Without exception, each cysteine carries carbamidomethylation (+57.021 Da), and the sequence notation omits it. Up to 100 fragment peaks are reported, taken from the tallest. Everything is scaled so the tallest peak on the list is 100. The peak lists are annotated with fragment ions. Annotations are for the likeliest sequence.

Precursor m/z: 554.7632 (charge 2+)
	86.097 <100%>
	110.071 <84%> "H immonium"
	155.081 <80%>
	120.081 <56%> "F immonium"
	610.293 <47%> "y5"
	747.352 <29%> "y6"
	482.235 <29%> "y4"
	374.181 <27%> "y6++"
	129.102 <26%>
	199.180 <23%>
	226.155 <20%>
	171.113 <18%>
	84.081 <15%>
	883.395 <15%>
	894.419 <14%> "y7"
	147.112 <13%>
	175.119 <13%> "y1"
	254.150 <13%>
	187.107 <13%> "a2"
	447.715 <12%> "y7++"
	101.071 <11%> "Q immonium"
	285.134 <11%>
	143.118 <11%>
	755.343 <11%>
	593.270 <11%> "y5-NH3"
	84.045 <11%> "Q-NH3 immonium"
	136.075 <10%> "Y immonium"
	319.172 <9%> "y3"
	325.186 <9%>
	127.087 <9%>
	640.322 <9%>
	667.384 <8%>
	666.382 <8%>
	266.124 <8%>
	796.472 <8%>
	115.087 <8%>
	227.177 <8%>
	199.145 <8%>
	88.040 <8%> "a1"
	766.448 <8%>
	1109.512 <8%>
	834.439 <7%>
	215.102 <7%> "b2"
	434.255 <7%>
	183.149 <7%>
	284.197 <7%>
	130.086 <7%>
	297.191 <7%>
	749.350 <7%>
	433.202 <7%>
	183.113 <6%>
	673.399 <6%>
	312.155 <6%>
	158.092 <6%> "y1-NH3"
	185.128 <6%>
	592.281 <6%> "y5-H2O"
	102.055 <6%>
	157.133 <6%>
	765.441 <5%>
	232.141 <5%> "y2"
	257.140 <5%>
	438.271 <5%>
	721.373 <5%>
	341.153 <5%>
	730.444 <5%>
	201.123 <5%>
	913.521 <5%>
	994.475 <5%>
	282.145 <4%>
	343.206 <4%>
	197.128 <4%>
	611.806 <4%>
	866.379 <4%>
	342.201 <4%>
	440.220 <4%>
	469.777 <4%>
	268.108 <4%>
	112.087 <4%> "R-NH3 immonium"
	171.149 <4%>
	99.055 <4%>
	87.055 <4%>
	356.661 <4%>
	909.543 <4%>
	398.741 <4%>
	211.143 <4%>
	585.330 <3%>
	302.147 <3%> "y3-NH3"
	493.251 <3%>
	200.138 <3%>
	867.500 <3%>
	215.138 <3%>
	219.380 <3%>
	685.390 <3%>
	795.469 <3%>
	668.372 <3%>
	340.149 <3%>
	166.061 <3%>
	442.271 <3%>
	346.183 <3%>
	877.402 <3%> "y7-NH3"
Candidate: DVFHQYSGR [very strong]
Modifications: none
Elemental formula: C49H69N15O15
Precursor error: +1.9 ppm
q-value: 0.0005
Species: Homo sapiens

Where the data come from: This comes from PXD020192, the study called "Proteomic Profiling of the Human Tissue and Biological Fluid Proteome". Sampled organism(s): Homo sapiens. The sample: material: frontal cortex; clinical group: normal. Protease for the digest: trypsin. Instrument = Q Exactive HF; fragmentation = HCD.